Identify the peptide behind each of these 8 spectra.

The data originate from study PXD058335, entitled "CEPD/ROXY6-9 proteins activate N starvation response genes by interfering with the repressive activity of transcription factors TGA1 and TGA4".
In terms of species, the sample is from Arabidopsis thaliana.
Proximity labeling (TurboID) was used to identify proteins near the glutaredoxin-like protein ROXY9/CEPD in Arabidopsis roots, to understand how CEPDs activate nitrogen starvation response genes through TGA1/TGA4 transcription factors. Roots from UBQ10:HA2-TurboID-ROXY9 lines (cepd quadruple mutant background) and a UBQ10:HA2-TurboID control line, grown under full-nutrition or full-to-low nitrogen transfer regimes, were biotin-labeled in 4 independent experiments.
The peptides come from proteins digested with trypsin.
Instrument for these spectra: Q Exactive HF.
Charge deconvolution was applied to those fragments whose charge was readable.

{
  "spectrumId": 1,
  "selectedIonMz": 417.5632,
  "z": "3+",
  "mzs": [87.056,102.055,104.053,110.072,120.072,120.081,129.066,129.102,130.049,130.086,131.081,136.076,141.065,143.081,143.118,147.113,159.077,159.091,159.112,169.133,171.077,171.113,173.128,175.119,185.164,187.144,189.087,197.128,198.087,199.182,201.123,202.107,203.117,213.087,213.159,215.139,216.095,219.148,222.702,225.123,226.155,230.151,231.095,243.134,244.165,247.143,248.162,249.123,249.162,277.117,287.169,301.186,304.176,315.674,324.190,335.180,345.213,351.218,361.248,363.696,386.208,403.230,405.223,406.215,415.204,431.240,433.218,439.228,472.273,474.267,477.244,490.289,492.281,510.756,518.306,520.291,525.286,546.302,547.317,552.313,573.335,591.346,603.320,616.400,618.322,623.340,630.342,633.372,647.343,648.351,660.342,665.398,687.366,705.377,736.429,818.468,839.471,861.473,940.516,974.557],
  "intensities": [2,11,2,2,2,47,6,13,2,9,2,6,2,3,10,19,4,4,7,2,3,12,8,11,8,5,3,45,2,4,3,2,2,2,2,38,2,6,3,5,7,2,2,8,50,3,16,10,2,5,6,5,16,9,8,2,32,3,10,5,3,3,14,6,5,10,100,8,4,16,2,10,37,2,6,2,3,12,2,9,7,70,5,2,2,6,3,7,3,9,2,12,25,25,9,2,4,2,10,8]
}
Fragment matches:
| m/z | ion |
|---|---|
| 102.055 | imm(E) |
| 120.081 | imm(F) |
| 129.102 | y1-H2O |
| 130.086 | y1-NH3 |
| 131.081 | int. GT-CO |
| 141.065 | int. GT-H2O |
| 143.118 | int. LG-CO |
| 147.113 | y1 |
| 159.077 | int. GT |
| 171.113 | int. LG |
| 187.144 | int. LT-CO |
| 197.128 | int. LT-H2O |
| 198.087 | int. GGT-H2O |
| 215.139 | int. LT |
| 216.095 | int. GGT |
| 225.123 | int. EL-H2O |
| 230.151 | y2-H2O |
| 243.134 | int. EL |
| 248.162 | y2 |
| 249.123 | int. FE-CO |
| 277.117 | int. FE |
| 287.169 | y5-H2O²⁺ |
| 304.176 | b2 |
| 315.674 | y6-H2O²⁺ |
| 361.248 | y3 |
| 405.223 | a3 |
| 415.204 | b3-H2O |
| 433.218 | b3 |
| 472.273 | y4-H2O |
| 490.289 | y4 |
| 518.306 | a4 |
| 546.302 | b4 |
| 573.335 | y5-H2O |
| 591.346 | y5 |
| 603.320 | b5 |
| 630.342 | y6-H2O |
| 648.351 | y6 |
| 660.342 | b6 |
| 687.366 | y7-H2O |
| 705.377 | y7 |
| 818.468 | y8 |
Peptide candidates: {"RFELGGTELTK": 0.99}

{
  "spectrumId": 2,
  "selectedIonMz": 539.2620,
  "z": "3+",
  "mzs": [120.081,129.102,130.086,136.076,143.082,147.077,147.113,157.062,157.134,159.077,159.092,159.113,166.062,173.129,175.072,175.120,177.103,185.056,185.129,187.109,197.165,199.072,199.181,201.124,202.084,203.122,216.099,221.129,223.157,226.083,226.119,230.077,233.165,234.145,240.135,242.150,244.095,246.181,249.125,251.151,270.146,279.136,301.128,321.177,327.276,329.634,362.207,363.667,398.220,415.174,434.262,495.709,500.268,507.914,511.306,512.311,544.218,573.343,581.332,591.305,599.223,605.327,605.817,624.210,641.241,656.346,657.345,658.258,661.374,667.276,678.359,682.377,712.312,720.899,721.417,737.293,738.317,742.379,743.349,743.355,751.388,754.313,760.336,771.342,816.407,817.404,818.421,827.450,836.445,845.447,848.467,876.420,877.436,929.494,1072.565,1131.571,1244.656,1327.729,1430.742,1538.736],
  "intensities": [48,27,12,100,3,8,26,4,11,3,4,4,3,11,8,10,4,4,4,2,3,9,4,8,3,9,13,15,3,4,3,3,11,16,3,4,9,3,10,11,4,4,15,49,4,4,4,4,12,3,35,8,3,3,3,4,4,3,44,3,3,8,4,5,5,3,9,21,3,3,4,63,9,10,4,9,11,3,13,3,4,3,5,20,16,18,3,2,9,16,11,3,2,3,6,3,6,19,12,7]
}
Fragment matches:
| m/z | ion |
|---|---|
| 120.081 | imm(F) |
| 129.102 | y1-H2O |
| 130.086 | y1-NH3 |
| 136.076 | imm(Y) |
| 147.077 | int. SS-CO |
| 147.113 | y1 |
| 157.062 | int. SS-H2O |
| 173.129 | int. IS-CO |
| 175.072 | int. SS |
| 201.124 | int. IS |
| 216.099 | a2 |
| 221.129 | int. TF-CO |
| 226.083 | b2-H2O |
| 234.145 | y2 |
| 244.095 | b2 |
| 249.125 | int. TF |
| 301.128 | int. YH |
| 321.177 | y3 |
| 329.634 | b5²⁺ |
| 362.207 | int. TFI |
| 415.174 | int. YHN |
| 434.262 | y4 |
| 544.218 | b4 |
| 581.332 | y5 |
| 605.327 | y10²⁺ |
| 641.241 | b5-NH3 |
| 658.258 | b5 |
| 682.377 | y6 |
| 743.349 | a6 |
| 754.313 | b6-NH3 |
| 771.342 | b6 |
| 845.447 | y7 |
| 1072.565 | y9 |
Peptide candidates: {"NEYHNLYTFISSK": 0.99}

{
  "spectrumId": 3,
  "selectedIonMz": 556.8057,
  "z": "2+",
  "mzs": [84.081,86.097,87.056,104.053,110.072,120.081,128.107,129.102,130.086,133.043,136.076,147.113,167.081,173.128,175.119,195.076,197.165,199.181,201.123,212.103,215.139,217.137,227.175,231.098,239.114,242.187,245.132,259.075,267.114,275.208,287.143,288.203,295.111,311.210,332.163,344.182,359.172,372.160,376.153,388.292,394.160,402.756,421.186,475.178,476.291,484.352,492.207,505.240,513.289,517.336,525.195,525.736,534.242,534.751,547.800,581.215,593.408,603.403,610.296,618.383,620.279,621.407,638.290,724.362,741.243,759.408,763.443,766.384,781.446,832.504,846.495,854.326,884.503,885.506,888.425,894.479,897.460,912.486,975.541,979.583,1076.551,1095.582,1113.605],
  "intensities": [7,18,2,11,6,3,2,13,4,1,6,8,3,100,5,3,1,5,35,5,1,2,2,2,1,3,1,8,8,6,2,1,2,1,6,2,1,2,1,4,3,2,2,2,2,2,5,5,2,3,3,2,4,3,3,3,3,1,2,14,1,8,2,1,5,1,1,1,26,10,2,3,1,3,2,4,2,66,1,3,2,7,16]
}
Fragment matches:
| m/z | ion |
|---|---|
| 84.081 | imm(K-NH3) |
| 86.097 | imm(L/I) |
| 104.053 | imm(M) |
| 129.102 | y1-H2O |
| 130.086 | y1-NH3 |
| 136.076 | imm(Y) |
| 147.113 | y1 |
| 173.128 | a2 |
| 201.123 | b2 |
| 217.137 | int. IM-CO |
| 231.098 | int. TE |
| 242.187 | int. LK |
| 245.132 | int. IM |
| 267.114 | int. MY-CO |
| 275.208 | y2 |
| 295.111 | int. MY |
| 332.163 | b3 |
| 344.182 | int. TEL |
| 376.153 | int. YTE-H2O |
| 388.292 | y3 |
| 394.160 | int. YTE |
| 513.289 | y8²⁺ |
| 517.336 | y4 |
| 547.800 | precursor-H2O²⁺ |
| 618.383 | y5 |
| 781.446 | y6 |
| 894.479 | y7-H2O |
| 912.486 | y7 |
Peptide candidates: {"SIMYTELKK": 0.99}

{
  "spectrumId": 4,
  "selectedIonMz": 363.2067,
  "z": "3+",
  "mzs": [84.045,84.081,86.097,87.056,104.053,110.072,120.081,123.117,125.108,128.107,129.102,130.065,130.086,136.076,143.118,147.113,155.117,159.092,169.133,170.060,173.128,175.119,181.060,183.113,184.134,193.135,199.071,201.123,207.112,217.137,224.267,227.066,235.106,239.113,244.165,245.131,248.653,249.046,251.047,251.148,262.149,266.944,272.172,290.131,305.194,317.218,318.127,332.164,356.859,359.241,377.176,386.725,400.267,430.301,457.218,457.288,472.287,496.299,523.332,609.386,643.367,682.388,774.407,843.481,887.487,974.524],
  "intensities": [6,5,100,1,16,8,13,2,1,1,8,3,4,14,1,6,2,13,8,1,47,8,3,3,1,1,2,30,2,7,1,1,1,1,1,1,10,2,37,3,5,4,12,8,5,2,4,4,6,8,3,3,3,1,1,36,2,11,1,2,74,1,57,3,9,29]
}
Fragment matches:
| m/z | ion |
|---|---|
| 84.081 | imm(K-NH3) |
| 86.097 | imm(L/I) |
| 104.053 | imm(M) |
| 159.092 | imm(W) |
| 173.128 | a2 |
| 175.119 | y1 |
| 183.113 | b2-H2O |
| 201.123 | b2 |
| 217.137 | int. LM-CO |
| 245.131 | int. LM |
| 272.172 | y2 |
| 290.131 | int. MW-CO |
| 318.127 | int. MW |
| 332.164 | int. SLM |
| 400.267 | y3 |
| 457.288 | y4 |
| 643.367 | y5 |
| 774.407 | y6 |
| 887.487 | y7 |
| 974.524 | y8 |
Peptide candidates: {"LSLMWGKPR": 0.99}

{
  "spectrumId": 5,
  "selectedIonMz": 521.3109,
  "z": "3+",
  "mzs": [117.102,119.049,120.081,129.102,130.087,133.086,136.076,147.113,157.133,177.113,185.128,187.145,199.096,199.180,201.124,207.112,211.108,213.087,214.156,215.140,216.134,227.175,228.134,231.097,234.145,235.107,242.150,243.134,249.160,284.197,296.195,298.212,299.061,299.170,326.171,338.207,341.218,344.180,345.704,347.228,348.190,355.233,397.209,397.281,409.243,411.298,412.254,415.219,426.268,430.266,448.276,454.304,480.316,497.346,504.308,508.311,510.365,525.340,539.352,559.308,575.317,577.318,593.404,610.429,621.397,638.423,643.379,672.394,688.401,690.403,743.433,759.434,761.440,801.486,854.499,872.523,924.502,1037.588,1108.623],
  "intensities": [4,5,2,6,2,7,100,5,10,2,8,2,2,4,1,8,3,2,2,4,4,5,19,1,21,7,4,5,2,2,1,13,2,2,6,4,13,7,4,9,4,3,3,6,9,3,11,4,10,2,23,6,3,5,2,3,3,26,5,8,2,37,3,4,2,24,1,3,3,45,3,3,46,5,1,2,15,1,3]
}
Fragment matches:
| m/z | ion |
|---|---|
| 129.102 | y1-H2O |
| 130.087 | y1-NH3 |
| 136.076 | imm(Y) |
| 147.113 | y1 |
| 157.133 | int. LA-CO |
| 185.128 | int. LA |
| 187.145 | int. TL-CO |
| 199.180 | int. IL-CO |
| 201.124 | int. LS |
| 207.112 | int. YA-CO |
| 211.108 | b2-NH3 |
| 213.087 | int. ET-H2O |
| 214.156 | int. QI-CO |
| 215.140 | int. TL |
| 216.134 | y2-H2O |
| 227.175 | int. IL |
| 228.134 | b2 |
| 231.097 | int. ET |
| 234.145 | y2 |
| 235.107 | int. YA |
| 242.150 | int. QI |
| 243.134 | int. LE |
| 298.212 | int. ILA |
| 326.171 | int. LET-H2O |
| 341.218 | b3 |
| 344.180 | int. LET |
| 345.704 | y6²⁺ |
| 347.228 | y3 |
| 348.190 | int. ALY |
| 355.233 | int. QIL |
| 411.298 | int. ILAL |
| 415.219 | int. ALET |
| 426.268 | int. QILA |
| 430.266 | y4-H2O |
| 448.276 | y4 |
| 454.304 | b4 |
| 497.346 | a5 |
| 508.311 | b5-NH3 |
| 525.340 | b5 |
| 559.308 | y5-H2O |
| 577.318 | y5 |
| 610.429 | a6 |
| 621.397 | b6-NH3 |
| 638.423 | b6 |
| 672.394 | y6-H2O |
| 690.403 | y6 |
| 743.433 | y7-H2O |
| 761.440 | y7 |
| 801.486 | b7 |
| 872.523 | b8 |
| 924.502 | y8 |
| 1037.588 | y9 |
| 1108.623 | y10 |
Peptide candidates: {"VQILALYALETLSK": 0.99}

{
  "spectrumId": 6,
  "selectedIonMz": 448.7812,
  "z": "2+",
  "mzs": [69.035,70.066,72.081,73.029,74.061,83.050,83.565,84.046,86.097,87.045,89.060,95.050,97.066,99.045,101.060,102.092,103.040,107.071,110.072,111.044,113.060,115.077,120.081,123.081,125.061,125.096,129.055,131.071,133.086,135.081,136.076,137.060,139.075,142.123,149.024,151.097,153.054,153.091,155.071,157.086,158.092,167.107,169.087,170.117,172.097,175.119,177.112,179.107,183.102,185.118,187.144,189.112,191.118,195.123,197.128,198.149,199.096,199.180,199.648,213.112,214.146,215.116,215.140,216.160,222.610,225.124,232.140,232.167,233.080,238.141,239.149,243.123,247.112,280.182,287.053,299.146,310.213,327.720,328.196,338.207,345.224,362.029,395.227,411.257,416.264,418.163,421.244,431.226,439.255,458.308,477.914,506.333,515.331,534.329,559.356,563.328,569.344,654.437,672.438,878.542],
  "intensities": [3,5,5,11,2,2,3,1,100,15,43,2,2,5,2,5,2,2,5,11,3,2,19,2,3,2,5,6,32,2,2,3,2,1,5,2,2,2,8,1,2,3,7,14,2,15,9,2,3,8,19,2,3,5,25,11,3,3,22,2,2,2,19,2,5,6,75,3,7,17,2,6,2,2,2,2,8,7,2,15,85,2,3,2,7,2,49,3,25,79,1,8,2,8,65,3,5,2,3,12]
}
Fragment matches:
| m/z | ion |
|---|---|
| 74.061 | imm(T) |
| 84.046 | a1 |
| 86.097 | imm(L/I) |
| 158.092 | y1-NH3 |
| 175.119 | y1 |
| 187.144 | int. LT-CO |
| 197.128 | a2 |
| 215.116 | y2-NH3 |
| 215.140 | int. LT |
| 225.124 | b2 |
| 232.140 | y2 |
| 280.182 | y5²⁺ |
| 310.213 | a3 |
| 327.720 | y6-H2O²⁺ |
| 328.196 | y3-NH3 |
| 338.207 | b3 |
| 345.224 | y3 |
| 411.257 | a4 |
| 421.244 | b4-H2O |
| 439.255 | b4 |
| 458.308 | y4 |
| 534.329 | b5-H2O |
| 559.356 | y5 |
| 672.438 | y6 |
Peptide candidates: {"[-17.0265]-QLLTLIGR": 0.99}

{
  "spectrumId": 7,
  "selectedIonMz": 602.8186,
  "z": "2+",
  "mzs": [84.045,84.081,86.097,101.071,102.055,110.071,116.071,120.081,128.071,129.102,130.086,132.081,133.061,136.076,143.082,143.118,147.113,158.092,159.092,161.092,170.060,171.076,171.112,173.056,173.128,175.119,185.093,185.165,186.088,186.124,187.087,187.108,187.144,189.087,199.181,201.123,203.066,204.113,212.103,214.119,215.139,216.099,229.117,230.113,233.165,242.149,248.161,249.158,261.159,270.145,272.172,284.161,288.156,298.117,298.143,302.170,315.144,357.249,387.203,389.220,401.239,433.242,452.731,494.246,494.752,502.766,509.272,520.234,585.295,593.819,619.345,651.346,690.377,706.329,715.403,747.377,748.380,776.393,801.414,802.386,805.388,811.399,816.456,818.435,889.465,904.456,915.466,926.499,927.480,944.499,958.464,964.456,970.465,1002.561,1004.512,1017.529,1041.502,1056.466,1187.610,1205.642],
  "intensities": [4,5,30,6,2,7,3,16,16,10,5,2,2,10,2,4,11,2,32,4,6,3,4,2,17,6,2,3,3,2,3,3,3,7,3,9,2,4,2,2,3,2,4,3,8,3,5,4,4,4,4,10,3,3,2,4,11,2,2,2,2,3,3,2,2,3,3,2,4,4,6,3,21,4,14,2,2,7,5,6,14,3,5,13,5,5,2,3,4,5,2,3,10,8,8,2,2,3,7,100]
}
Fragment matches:
| m/z | ion |
|---|---|
| 84.045 | imm(Q-NH3) |
| 84.081 | imm(K-NH3) |
| 86.097 | imm(L/I) |
| 101.071 | imm(Q) |
| 129.102 | y1-H2O |
| 130.086 | y1-NH3 |
| 147.113 | y1 |
| 159.092 | imm(W) |
| 173.128 | a2 |
| 201.123 | b2 |
| 248.161 | y2 |
| 302.170 | y3-NH3 |
| 387.203 | b3 |
| 433.242 | y4 |
| 494.246 | y9-NH3²⁺ |
| 494.752 | y9-NH3²⁺ M+1 |
| 502.766 | y9²⁺ |
| 593.819 | precursor-H2O²⁺ |
| 619.345 | y6 |
| 690.377 | y7 |
| 801.414 | y8-NH3 |
| 818.435 | y8 |
| 1004.512 | y9 |
| 1041.502 | b10-NH3 |
Peptide candidates: {"SLWQASVNATK": 0.99}

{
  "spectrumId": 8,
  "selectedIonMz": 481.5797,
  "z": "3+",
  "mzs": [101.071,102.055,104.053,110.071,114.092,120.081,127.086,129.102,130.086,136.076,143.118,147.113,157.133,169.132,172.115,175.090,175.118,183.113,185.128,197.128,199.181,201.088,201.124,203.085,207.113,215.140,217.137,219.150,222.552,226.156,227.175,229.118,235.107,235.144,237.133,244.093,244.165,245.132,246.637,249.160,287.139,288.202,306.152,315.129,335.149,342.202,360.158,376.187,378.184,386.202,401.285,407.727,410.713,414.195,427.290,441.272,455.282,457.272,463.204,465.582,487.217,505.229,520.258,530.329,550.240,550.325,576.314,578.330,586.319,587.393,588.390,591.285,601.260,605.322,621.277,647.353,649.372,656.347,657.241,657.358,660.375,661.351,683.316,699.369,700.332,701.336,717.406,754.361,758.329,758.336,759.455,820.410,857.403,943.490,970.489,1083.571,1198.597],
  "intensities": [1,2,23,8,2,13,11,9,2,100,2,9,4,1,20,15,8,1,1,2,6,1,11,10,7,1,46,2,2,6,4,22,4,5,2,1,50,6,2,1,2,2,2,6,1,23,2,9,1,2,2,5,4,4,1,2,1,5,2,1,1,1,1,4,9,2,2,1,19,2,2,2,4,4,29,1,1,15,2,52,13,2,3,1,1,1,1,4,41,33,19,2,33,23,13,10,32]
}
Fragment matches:
| m/z | ion |
|---|---|
| 101.071 | imm(Q) |
| 104.053 | imm(M) |
| 110.071 | imm(H) |
| 175.118 | y1 |
| 217.137 | a2 |
| 245.132 | b2 |
| 335.149 | y2 |
| 342.202 | int. LDL |
| 360.158 | b3 |
| 441.272 | int. DLLV |
| 455.282 | int. LDLL |
| 463.204 | y3 |
| 550.240 | y4 |
| 591.285 | y10-NH3²⁺ |
| 621.277 | y5 |
| 656.347 | y11²⁺ |
| 758.336 | y6 |
| 857.403 | y7 |
| 970.489 | y8 |
| 1083.571 | y9 |
| 1198.597 | y10 |
Peptide candidates: {"MLDLLVHASQC[+57.0215]R": 0.99}